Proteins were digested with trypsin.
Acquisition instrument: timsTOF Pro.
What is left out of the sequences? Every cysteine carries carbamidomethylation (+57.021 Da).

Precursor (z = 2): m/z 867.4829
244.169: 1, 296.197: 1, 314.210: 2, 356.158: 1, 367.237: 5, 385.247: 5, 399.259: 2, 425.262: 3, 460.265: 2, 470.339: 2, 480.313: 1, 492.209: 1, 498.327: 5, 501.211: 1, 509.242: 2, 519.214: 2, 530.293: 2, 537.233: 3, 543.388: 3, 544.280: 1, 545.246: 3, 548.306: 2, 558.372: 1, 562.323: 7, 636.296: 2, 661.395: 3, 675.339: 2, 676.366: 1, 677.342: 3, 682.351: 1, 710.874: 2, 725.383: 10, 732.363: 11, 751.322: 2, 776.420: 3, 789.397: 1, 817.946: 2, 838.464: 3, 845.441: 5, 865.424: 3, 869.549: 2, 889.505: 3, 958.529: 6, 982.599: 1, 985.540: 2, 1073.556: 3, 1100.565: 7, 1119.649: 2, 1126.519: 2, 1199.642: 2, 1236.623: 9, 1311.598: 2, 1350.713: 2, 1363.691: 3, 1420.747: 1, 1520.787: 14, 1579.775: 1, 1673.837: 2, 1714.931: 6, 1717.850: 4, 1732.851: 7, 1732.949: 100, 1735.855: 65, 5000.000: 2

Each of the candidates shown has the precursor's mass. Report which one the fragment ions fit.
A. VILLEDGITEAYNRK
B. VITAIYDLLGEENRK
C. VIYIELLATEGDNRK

Answer: B
Matched b and y ions: 1 for A, 15 for B and 1 for C.

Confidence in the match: very strong, 99%
Marked peaks:
675.34  y5
732.36  y6
845.44  y7
958.53  y8
1073.56  y9
1236.62  y10
1420.75  y12
710.87  y12(2+)
817.95  y14(2+)
314.21  b3
385.25  b4
498.33  b5
661.40  b6
776.42  b7
889.51  b8
296.20  b3-18
367.24  b4-18
480.31  b5-18